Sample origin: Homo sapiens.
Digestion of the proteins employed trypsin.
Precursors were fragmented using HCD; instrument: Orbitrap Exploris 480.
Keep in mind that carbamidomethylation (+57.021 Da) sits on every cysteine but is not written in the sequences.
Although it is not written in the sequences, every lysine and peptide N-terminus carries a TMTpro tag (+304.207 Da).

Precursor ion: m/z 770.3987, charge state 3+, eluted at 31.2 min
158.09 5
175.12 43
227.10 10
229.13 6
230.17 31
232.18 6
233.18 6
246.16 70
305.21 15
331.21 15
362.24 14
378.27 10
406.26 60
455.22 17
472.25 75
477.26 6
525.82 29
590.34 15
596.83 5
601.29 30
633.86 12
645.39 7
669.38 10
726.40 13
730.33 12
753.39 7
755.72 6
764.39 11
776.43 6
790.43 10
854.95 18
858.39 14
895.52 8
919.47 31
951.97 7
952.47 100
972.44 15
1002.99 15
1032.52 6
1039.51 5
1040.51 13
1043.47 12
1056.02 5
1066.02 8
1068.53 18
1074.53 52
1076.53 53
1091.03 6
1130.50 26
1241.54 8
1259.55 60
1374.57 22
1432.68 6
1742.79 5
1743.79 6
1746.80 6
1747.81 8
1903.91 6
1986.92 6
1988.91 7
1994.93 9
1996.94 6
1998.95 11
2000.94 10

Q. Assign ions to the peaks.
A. 952.47: y14(2+); 472.25: y4; 246.16: y2; 406.26: b1; 1259.55: y11; 175.12: y1; 919.47: b11(2+); 601.29: y5; 525.82: b4(2+); 1130.50: y10; 1374.57: y12; 854.95: b10(2+); 455.22: y4-17; 972.44: y8; 590.34: b5(2+); 305.21: tag ion; 858.39: y7; 726.40: b8(2+); 633.86: b6(2+); 730.33: y6; 1043.47: y9; 764.39: parent-18(3+); 378.27: a1; 669.38: b7(2+); 790.43: b9(2+); 227.10: internal-EP; 1241.54: y11-18; 645.39: internal-PKD; 229.13: y2-17; 1032.52: b13(2+); 158.09: y1-17

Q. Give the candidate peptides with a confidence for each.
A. TPKDESANQEEPEAR (0.99)

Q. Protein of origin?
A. Vasodilator-stimulated phosphoprotein (VASP, P50552), residues 284 to 298.

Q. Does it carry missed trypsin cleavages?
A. After K3; 1 in total.

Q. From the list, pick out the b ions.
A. b1, b4, b5, b6, b7, b8, b9, b10, b11 and b13.